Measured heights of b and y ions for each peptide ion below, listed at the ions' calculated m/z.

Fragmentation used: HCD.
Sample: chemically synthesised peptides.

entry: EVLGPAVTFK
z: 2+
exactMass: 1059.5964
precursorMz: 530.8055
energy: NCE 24
peaks:
  147.113: 4  # y1+
  229.118: 44  # b2+
  294.181: 4  # y2+
  331.697: 45  # y6++
  342.202: 6  # b3+
  360.208: 20  # y7++
  395.229: 18  # y3+
  399.224: 3  # b4+
  416.750: 41  # y8++
  466.284: 2  # y9++
  494.297: 7  # y4+
  565.334: 6  # y5+
  567.314: 1  # b6+
  662.387: 55  # y6+
  666.382: 1  # b7+
  719.409: 100  # y7+
  767.430: 1  # b8+
  832.493: 71  # y8+
  914.498: 1  # b9+
  931.561: 1  # y9+

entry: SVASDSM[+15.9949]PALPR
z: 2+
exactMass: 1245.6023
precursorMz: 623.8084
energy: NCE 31
peaks:
  175.119: 11  # y1+
  187.108: 69  # b2+
  258.145: 18  # b3+
  272.172: 51  # y2+
  345.177: 3  # b4+
  350.694: 2  # y6++
  385.256: 12  # y3+
  394.210: 1  # y7++
  451.724: 2  # y8++
  456.293: 3  # y4+
  460.204: 2  # b5+
  495.240: 3  # y9++
  530.758: 3  # y10++
  547.236: 2  # b6+
  553.346: 100  # y5+
  700.381: 11  # y6+
  787.413: 28  # y7+
  902.440: 25  # y8+
  975.445: 1  # b10+
  989.472: 39  # y9+
  1060.509: 59  # y10+
  1159.578: 1  # y11+

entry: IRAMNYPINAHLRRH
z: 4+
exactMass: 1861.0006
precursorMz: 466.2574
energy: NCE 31
peaks:
  156.077: 10  # y1+
  270.192: 1  # b2+
  291.185: 1  # y4++
  293.660: 2  # b5++
  312.178: 1  # y2+
  341.230: 1  # b3+
  359.715: 1  # y5++
  371.884: 13  # y9+++
  375.192: 2  # b6++
  395.233: 2  # y6++
  426.239: 1  # y10+++
  452.255: 22  # y7++
  468.279: 1  # y3+
  472.270: 7  # b4+
  508.797: 23  # y8++
  557.323: 100  # y9++
  583.646: 1  # y14+++
  586.313: 48  # b5+
  638.855: 3  # y10++
  695.876: 1  # y11++
  749.376: 9  # b6+

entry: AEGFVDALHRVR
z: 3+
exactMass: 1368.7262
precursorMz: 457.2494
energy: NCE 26
peaks:
  175.119: 1  # y1+
  201.087: 13  # b2+
  258.108: 2  # b3+
  274.187: 1  # y2+
  284.177: 1  # y4++
  340.719: 1  # y5++
  376.238: 7  # y6++
  405.177: 1  # b4+
  433.751: 6  # y7++
  483.286: 12  # y8++
  556.820: 6  # y9++
  585.331: 100  # y10++
  649.852: 11  # y11++

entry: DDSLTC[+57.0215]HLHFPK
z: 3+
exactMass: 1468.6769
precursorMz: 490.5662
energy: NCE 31
peaks:
  147.113: 23  # y1+
  231.061: 60  # b2+
  244.166: 100  # y2+
  318.093: 15  # b3+
  389.722: 18  # y6++
  391.234: 33  # y3+
  469.737: 31  # y7++
  520.261: 98  # y8++
  528.293: 20  # y4+
  576.803: 34  # y9++
  620.319: 73  # y10++
  641.377: 16  # y5+
  677.832: 8  # y11++
  778.436: 19  # y6+
  938.466: 12  # y7+
  1039.514: 16  # y8+

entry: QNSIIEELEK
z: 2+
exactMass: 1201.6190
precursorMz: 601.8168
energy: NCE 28
peaks:
  147.113: 14  # y1+
  243.109: 18  # b2+
  276.155: 11  # y2+
  330.141: 7  # b3+
  380.708: 3  # y6++
  389.239: 12  # y3+
  437.250: 2  # y7++
  443.225: 3  # b4+
  480.766: 1  # y8++
  518.282: 18  # y4+
  537.787: 1  # y9++
  556.309: 1  # b5+
  647.325: 61  # y5+
  760.409: 100  # y6+
  814.394: 1  # b7+
  873.493: 16  # y7+
  927.478: 1  # b8+
  960.525: 30  # y8+
  1056.521: 1  # b9+
  1074.568: 6  # y9+

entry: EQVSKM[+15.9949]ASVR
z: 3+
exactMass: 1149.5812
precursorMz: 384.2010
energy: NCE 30
peaks:
  175.119: 35  # y1+
  258.108: 8  # b2+
  274.187: 18  # y2+
  354.197: 49  # y6++
  361.219: 61  # y3+
  397.713: 100  # y7++
  432.257: 94  # y4+
  447.247: 41  # y8++
  579.292: 89  # y5+
  707.387: 9  # y6+
  794.419: 10  # y7+

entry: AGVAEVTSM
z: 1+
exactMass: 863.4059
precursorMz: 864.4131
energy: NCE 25
peaks:
  228.134: 20  # b3+
  237.090: 9  # y2+
  299.171: 25  # b4+
  338.138: 10  # y3+
  428.214: 100  # b5+
  437.206: 12  # y4+
  527.282: 84  # b6+
  566.249: 8  # y5+
  628.330: 44  # b7+
  637.286: 6  # y6+
  715.362: 25  # b8+

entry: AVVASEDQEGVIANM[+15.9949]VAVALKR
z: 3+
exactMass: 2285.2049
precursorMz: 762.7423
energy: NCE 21
peaks:
  171.113: 49  # b2+
  175.119: 4  # y1+
  270.181: 49  # b3+
  341.218: 28  # b4+
  428.250: 5  # b5+
  679.403: 13  # y13++
  743.924: 8  # y14++
  800.378: 6  # b8+
  807.953: 8  # y15++
  865.467: 29  # y16++
  929.988: 30  # y17++
  973.504: 100  # y18++
  1009.023: 90  # y19++
  1058.557: 51  # y20++

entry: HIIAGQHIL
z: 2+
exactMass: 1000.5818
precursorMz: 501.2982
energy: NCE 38
peaks:
  132.102: 2  # y1+
  245.186: 6  # y2+
  246.650: 1  # b5++
  251.150: 88  # b2+
  310.679: 1  # b6++
  364.234: 18  # b3+
  379.209: 26  # b7++
  382.245: 19  # y3+
  435.271: 12  # b4+
  435.751: 1  # b8++
  492.293: 16  # b5+
  567.325: 3  # y5+
  620.352: 100  # b6+
  638.362: 7  # y6+
  751.446: 10  # y7+
  757.410: 7  # b7+
  864.530: 2  # y8+

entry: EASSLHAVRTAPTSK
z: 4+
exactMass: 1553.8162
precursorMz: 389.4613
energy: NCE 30
peaks:
  147.113: 19  # y1+
  201.087: 1  # b2+
  216.626: 1  # y4++
  234.145: 18  # y2+
  335.193: 4  # y3+
  356.537: 48  # y10+++
  380.719: 3  # y7++
  394.231: 19  # y11+++
  423.242: 28  # y12+++
  430.253: 9  # y8++
  432.245: 12  # y4+
  452.253: 64  # y13+++
  465.772: 54  # y9++
  475.932: 5  # y14+++
  503.282: 3  # y5+
  534.301: 100  # y10++
  562.296: 1  # b11++
  590.844: 25  # y11++
  604.330: 3  # y6+
  634.359: 13  # y12++
  677.875: 6  # y13++
  713.394: 1  # y14++
  760.431: 2  # y7+
  859.500: 5  # y8+
  930.537: 9  # y9+
  1067.596: 1  # y10+

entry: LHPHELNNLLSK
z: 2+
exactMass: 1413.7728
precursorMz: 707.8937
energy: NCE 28
peaks:
  147.113: 8  # y1+
  234.145: 9  # y2+
  251.150: 95  # b2+
  347.229: 5  # y3+
  478.241: 10  # b8++
  534.296: 12  # y9++
  534.783: 10  # b9++
  582.822: 88  # y10++
  651.352: 5  # y11++
  930.525: 12  # y8+
  1067.584: 9  # y9+
  1068.558: 7  # b9+
  1164.637: 100  # y10+
  1181.643: 6  # b10+